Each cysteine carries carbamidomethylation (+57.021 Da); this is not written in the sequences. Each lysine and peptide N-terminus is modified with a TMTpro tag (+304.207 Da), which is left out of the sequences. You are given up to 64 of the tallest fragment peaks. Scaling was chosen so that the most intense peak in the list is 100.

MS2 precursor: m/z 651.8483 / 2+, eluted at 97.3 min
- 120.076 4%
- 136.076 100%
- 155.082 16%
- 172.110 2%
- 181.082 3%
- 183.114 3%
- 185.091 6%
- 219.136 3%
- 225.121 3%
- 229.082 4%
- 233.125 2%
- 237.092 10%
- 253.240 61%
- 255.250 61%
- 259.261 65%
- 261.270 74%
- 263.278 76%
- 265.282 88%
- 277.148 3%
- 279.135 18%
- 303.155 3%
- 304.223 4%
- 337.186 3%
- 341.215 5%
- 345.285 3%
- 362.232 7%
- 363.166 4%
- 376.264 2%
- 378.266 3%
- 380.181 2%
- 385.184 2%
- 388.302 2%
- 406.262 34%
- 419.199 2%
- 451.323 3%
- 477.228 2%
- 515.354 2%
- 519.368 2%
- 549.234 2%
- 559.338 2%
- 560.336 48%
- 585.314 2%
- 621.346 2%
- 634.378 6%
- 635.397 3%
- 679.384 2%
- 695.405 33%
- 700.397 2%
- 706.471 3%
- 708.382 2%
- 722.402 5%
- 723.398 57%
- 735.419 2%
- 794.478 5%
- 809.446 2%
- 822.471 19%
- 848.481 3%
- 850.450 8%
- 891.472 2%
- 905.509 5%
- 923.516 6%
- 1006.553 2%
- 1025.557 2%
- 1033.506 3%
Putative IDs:
  TPGYVTTPY (0.99)
Chemical formula: C55[13C]7H92N10[15N]2O18
Monoisotopic mass: 1301.6828 Da
Share of listed intensity explained: 36%
Cleavage: one end was not made by the enzyme
Order taken from the database: P2-G3, P8-Y9
Fragment assignments:
136.08 immonium Y
279.14 y2
378.27 a1
380.18 y3
406.26 b1
560.34 b3
695.41 a4
723.40 b4
794.48 a5
822.47 b5
905.51 b6-H2O
923.52 b6
1006.55 b7-H2O

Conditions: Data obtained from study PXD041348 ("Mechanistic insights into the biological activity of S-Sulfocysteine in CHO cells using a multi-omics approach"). In terms of species, the sample is from Cricetulus griseus. Sample details: run type: fraction series; strain: CHO-K1 GS; material: cells; extract: tryptic peptides, high pH reversed-phase fraction; fraction: fraction 2. Protein cleavage by trypsin. Instrument: timsTOF Pro.